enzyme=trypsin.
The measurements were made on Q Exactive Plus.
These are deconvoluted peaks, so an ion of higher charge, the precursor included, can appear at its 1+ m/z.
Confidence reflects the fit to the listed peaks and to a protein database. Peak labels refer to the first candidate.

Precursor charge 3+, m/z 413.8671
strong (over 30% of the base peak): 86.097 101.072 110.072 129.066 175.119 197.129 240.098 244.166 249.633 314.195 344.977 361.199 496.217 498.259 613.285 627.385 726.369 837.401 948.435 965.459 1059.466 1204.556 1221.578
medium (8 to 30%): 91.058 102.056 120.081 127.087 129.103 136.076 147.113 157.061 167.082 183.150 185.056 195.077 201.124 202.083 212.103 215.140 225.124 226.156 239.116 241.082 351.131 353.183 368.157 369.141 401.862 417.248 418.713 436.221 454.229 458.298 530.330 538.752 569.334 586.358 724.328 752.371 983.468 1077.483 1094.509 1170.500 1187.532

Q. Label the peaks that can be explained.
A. 86.097 (imm. L/I) | 101.072 (a1) | 102.056 (imm. E) | 110.072 (imm. H) | 175.119 (y1) | 239.116 (b2-H2O) | 240.098 (b2-NH3) | 249.633 (y3^2) | 361.199 (y2) | 368.157 (b3-H2O) | 369.141 (b3-NH3) | 418.713 (y6-H2O^2) | 496.217 (b4-H2O) | 498.259 (y3) | 613.285 (y4) | 724.328 (b6-H2O) | 726.369 (y5) | 837.401 (y6-NH3) | 965.459 (y7-H2O) | 983.468 (y7) | 1094.509 (y8-NH3)

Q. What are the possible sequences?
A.
1. QQEQLDHWR [high, 99%]

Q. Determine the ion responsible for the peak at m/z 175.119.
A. The peak at m/z 175.119 is y1: the last residue (R), charge 1+.

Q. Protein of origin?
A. Helix-turn-helix-type transcriptional regulator (DN595_18150, A0AB37VFP4), residues 224 to 232 (not unique: other genes encoding it, 12).